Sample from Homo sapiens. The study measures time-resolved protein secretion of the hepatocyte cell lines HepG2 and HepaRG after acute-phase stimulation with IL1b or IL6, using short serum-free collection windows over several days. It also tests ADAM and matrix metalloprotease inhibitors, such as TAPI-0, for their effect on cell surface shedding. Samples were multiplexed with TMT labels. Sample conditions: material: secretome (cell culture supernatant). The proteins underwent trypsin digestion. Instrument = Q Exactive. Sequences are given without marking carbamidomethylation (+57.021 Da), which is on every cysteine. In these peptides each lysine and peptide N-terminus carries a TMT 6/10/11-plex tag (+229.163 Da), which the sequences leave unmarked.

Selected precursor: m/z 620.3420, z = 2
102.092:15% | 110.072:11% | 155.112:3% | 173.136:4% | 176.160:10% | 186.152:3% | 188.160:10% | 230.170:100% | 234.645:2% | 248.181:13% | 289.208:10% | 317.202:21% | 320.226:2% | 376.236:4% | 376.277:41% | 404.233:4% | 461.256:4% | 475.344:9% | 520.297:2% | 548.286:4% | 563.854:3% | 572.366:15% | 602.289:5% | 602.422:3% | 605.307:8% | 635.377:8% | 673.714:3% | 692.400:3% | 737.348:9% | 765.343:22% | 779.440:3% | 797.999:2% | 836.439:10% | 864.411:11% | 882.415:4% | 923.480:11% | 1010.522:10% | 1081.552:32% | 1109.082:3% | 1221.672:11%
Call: SSGSGCVK
Estimated confidence: 99%
Lower-ranked matches: none found
Modifications: only the fixed ones | Elemental formula: C45[13C]8H92N12[15N]2O17S | Precursor error: -0.0 ppm | Backbone bonds with an ion: 7 of 7 | Order taken from the database: none
Fragment assignments:
102.092:15% (unknown) | 110.072:11% (unknown) | 155.112:3% (unknown) | 173.136:4% (unknown) | 176.160:10% (unknown) | 186.152:3% (unknown) | 188.160:10% (unknown) | 230.170:100% (intact tag) | 234.645:2% (unknown) | 248.181:13% (unknown) | 289.208:10% (a1) | 317.202:21% (b1) | 320.226:2% (unknown) | 376.236:4% (a2) | 376.277:41% (y1) | 404.233:4% (b2) | 461.256:4% (b3) | 475.344:9% (y2) | 520.297:2% (a4) | 548.286:4% (b4) | 563.854:3% (unknown) | 572.366:15% (unknown) | 602.289:5% (unknown) | 602.422:3% (unknown) | 605.307:8% (b5) | 635.377:8% (y3) | 673.714:3% (unknown) | 692.400:3% (y4) | 737.348:9% (a6) | 765.343:22% (b6) | 779.440:3% (y5) | 797.999:2% (unknown) | 836.439:10% (y6) | 864.411:11% (b7) | 882.415:4% (unknown) | 923.480:11% (y7) | 1010.522:10% (unknown) | 1081.552:32% (unknown) | 1109.082:3% (unknown) | 1221.672:11% (unknown)